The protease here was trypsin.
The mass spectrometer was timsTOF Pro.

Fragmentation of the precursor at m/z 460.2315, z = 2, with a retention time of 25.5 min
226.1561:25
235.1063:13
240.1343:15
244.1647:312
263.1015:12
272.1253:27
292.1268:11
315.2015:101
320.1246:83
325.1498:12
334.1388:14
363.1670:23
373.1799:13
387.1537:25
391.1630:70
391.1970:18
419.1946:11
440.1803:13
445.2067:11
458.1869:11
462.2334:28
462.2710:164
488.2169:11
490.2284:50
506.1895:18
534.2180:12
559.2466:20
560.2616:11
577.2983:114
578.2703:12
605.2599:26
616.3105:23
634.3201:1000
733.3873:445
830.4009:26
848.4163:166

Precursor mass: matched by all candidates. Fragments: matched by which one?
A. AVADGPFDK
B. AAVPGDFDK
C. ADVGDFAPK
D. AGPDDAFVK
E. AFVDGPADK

ADVGDFAPK, labeled C. Series b and y, matched ions: 1 for A, 1 for B, 9 for C, 1 for D and 2 for E.

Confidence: 99%
Interpreted peaks: y2 244.1647, y3 315.2015, y4 462.2710, y5 577.2983, y6 634.3201, y7 733.3873, y8 848.4163, b5 458.1869, b6 605.2599, y2-H2O 226.1561, y6-H2O 616.3105, y8-H2O 830.4009, b4-H2O 325.1498, b5-H2O 440.1803, internal DF-CO 235.1063, internal DF 263.1015, internal DVG 272.1253, internal GDF 320.1246, internal DFA 334.1388, internal DVGD 387.1537, internal GDFA 391.1630, internal VGDF 419.1946